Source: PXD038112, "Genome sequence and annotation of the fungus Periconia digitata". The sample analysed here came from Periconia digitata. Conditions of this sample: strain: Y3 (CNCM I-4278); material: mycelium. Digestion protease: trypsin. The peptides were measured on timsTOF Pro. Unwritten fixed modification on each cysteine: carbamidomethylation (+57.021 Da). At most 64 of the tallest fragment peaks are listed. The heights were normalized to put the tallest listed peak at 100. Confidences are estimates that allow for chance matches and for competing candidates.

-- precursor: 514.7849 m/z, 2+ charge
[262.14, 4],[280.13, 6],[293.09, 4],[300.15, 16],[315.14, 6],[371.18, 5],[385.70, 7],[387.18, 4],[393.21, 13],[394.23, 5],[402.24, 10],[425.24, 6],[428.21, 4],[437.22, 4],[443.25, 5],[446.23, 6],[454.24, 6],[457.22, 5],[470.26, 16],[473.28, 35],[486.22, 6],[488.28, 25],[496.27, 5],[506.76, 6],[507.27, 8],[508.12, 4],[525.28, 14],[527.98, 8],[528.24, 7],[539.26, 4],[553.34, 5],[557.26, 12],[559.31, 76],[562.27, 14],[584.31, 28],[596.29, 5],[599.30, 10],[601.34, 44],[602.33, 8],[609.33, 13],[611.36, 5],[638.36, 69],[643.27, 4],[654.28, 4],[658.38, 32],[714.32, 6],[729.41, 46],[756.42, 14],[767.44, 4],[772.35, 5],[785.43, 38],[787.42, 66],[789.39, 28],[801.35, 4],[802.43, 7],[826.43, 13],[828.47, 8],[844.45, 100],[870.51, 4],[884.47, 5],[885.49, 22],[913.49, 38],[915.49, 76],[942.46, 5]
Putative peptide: IADAVAELAR (confidence 99%)
Modified residues: none | Chemical formula: C44H77N13O15 | Theoretical neutral mass: 1027.5662 Da | Share of listed intensity explained: 38% | Organism: Periconia digitata
Peak labels: [(300.15, "b3"), (371.18, "b4"), (470.26, "b5"), (488.28, "y4"), (559.31, "y5"), (658.38, "y6"), (729.41, "y7"), (826.43, "y8-H2O"), (844.45, "y8"), (915.49, "y9")]